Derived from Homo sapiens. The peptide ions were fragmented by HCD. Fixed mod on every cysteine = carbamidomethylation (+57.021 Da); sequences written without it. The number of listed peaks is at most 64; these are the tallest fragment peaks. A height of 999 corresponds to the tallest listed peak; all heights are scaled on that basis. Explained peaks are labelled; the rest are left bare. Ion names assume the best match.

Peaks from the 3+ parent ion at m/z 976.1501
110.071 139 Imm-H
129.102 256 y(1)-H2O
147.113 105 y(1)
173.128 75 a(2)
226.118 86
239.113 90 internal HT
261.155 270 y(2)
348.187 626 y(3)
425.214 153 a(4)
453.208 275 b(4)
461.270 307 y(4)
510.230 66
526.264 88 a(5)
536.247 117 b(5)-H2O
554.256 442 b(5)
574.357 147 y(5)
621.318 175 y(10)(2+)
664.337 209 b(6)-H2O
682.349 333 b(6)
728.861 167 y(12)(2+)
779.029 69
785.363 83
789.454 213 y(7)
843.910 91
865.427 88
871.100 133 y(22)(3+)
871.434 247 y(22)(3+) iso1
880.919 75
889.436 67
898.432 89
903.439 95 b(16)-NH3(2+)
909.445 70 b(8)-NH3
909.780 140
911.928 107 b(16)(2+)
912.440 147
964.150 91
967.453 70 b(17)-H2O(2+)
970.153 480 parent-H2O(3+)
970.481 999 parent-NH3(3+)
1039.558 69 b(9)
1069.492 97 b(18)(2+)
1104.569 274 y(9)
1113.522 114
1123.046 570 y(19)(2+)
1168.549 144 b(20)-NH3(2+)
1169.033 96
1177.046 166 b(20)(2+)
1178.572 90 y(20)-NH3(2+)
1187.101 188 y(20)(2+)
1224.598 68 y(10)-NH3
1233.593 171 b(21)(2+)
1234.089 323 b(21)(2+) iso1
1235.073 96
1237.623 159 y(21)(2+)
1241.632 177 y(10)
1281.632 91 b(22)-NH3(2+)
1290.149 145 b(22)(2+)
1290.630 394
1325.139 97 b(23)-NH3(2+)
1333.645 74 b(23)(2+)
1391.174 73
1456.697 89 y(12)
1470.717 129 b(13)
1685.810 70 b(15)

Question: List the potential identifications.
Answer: SLDHTKPFLQTSDSQHEWSQLLSNK
Match confidence: 0.99
Next best: none